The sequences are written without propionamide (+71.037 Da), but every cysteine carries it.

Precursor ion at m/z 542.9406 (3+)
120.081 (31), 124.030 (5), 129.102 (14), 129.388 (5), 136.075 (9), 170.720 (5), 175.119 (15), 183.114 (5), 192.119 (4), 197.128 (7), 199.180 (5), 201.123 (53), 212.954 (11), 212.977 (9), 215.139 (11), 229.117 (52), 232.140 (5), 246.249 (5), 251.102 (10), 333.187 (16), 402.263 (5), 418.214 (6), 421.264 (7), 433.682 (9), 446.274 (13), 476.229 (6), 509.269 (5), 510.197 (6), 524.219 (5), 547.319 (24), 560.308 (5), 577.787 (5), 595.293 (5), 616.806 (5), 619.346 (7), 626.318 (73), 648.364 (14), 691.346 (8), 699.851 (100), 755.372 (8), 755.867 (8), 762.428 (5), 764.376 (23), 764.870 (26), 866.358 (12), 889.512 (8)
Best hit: VEFPQDQLTTLTGR plus a sodium ion in place of a proton (+21.982 Da), site not determined [0.90]
Taxon: Bos taurus; Observed mass: 1625.800 Da
Annotation:
120.081 31 imm(F)
124.030 5 unknown
129.102 14 unknown
129.388 5 unknown
136.075 9 unknown
170.720 5 unknown
175.119 15 y1
183.114 5 unknown
192.119 4 unknown
197.128 7 internal-LT-H2O
199.180 5 unknown
201.123 53 a2
212.954 11 unknown
212.977 9 unknown
215.139 11 internal-LT
229.117 52 b2
232.140 5 y2
246.249 5 unknown
251.102 10 unknown
333.187 16 y3
402.263 5 unknown
418.214 6 unknown
421.264 7 unknown
433.682 9 unknown
446.274 13 y4
476.229 6 unknown
509.269 5 unknown
510.197 6 internal-FPQD[Cation:Na]
524.219 5 unknown
547.319 24 y5
560.308 5 unknown
577.787 5 y10++
595.293 5 unknown
616.806 5 unknown
619.346 7 unknown
626.318 73 y11++
648.364 14 y6
691.346 8 y12-NH3++
699.851 100 y12++
755.372 8 y13-H2O++
755.867 8 y13-NH3++
762.428 5 unknown
764.376 23 y13++
764.870 26 unknown
866.358 12 b7
889.512 8 y8

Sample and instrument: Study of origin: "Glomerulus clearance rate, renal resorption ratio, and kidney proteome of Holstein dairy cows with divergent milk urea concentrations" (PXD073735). organism=Bos taurus. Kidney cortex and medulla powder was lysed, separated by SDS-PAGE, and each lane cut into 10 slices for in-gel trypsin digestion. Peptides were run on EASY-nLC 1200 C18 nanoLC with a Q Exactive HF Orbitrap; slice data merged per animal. Conditions of this sample: strain: German Holstein; material: kidney cortex and medulla; medium: total mixed ration, 15% crude protein. The protease used was trypsin. The instrument used was Q Exactive HF.